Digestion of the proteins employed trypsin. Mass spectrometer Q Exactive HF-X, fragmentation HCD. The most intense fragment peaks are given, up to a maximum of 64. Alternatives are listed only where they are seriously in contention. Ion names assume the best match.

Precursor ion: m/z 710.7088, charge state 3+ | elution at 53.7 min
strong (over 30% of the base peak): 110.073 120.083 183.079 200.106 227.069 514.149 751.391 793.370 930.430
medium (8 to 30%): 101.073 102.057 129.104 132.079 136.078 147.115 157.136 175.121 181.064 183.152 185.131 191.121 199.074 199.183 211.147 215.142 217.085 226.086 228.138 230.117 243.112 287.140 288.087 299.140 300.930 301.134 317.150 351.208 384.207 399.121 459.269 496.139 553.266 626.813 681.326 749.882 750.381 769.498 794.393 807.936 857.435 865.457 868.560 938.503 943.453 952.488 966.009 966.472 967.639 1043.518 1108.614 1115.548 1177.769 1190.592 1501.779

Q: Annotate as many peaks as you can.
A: {"y1": 175.121, "y7": 793.370, "y8": 930.430, "y9": 1043.518, "y10": 1190.592, "y13": 1501.779, "y13^2": 751.391, "y14^2": 807.936, "y17^2": 966.009, "b2": 200.106, "b3": 287.140, "b2-NH3": 183.079, "internal QST-H2O": 299.140, "internal QST": 317.150, "internal PTLF": 459.269, "immonium Q": 101.073, "immonium E": 102.057, "immonium H": 110.073, "immonium F": 120.083}

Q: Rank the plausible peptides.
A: AQSTQIPTLFIHGFNGNER
Confidence in the match: 0.99

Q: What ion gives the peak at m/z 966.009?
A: mz=966.009; ion=y17^2; description=the last 17 residues (STQIPTLFIHGFNGNER), charge 2+

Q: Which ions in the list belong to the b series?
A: b2 and b3.